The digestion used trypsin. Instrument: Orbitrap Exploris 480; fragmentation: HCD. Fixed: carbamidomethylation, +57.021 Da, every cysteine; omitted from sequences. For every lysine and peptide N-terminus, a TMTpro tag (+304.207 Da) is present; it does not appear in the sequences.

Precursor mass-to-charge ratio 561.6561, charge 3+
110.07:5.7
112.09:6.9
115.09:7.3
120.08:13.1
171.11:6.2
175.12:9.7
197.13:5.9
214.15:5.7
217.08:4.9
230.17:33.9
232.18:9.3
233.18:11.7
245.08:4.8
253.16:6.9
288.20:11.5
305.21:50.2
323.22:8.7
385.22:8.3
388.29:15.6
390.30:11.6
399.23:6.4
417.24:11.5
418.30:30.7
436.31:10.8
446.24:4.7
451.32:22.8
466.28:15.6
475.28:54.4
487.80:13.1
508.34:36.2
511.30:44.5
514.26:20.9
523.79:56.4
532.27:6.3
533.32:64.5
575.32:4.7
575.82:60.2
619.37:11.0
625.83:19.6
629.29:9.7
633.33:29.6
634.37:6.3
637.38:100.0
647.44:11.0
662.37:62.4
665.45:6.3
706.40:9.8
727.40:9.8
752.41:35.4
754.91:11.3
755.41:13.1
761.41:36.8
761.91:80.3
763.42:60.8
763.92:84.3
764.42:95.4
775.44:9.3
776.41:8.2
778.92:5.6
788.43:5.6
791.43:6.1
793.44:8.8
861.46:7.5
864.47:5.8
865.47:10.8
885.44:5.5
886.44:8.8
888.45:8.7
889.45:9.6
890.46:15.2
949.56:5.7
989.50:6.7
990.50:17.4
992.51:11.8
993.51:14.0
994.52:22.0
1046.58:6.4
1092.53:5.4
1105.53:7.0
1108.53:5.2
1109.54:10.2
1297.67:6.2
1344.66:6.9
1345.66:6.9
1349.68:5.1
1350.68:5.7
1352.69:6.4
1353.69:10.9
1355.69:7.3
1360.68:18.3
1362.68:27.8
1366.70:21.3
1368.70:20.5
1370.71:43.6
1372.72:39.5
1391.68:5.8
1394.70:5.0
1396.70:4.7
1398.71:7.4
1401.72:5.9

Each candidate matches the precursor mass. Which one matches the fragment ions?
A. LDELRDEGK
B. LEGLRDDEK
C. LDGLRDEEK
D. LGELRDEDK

A: LDELRDEGK.

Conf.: 0.99
Fragment matches:
- Imm-R-NH3, 112.09
- intact tag, 305.21
- internal LRD, 385.22
- a1, 390.30
- internal ELR, 399.23
- b1, 418.30
- y5-NH3(2+), 446.24
- y1, 451.32
- b5(2+), 466.28
- y2, 508.34
- y6(2+), 511.30
- internal DELR, 514.26
- b6(2+), 523.79
- b2, 533.32
- y7(2+), 575.82
- y3-H2O, 619.37
- y8(2+), 633.33
- a3, 634.37
- y3, 637.38
- b3, 662.37
- y4, 752.41
- b4, 775.44
- b6, 1046.58